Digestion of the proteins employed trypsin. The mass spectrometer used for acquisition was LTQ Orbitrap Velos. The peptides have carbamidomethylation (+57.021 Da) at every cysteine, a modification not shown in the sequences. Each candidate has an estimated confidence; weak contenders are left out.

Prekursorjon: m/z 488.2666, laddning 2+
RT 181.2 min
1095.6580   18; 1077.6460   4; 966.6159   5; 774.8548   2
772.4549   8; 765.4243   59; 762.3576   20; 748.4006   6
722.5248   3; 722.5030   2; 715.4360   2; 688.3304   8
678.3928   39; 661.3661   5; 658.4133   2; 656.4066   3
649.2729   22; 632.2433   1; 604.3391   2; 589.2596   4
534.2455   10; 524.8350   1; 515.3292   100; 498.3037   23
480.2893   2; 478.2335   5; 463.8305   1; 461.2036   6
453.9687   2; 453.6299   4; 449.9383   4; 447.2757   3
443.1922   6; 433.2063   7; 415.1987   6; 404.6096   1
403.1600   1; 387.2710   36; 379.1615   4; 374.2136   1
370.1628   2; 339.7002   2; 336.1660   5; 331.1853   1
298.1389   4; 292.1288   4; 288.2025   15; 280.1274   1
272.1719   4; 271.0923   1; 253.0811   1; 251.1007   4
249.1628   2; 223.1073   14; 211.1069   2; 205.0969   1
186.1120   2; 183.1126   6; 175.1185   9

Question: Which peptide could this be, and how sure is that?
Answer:
* (-17.03)-QVSYQVIR, very strong

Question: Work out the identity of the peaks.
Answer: 175.1185 [y1], 288.2025 [y2], 387.2710 [y3], 515.3292 [y4], 678.3928 [y5], 339.7002 [y5++], 765.4243 [y6], 211.1069 [b2], 298.1389 [b3], 461.2036 [b4], 589.2596 [b5], 688.3304 [b6], 498.3037 [y4-NH3], 661.3661 [y5-NH3], 331.1853 [y5-NH3++], 748.4006 [y6-NH3], 374.2136 [y6-H2O++], 280.1274 [b3-H2O], 443.1922 [b4-H2O], 183.1126 [a2], 433.2063 [a4], 223.1073 [internal-SY-CO], 251.1007 [internal-SY], 292.1288 [internal-YQ], 379.1615 [internal-SYQ]

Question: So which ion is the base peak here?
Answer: The ion observed at m/z 515.3292 is y4. It represents the last 4 residues (QVIR), charge 1+.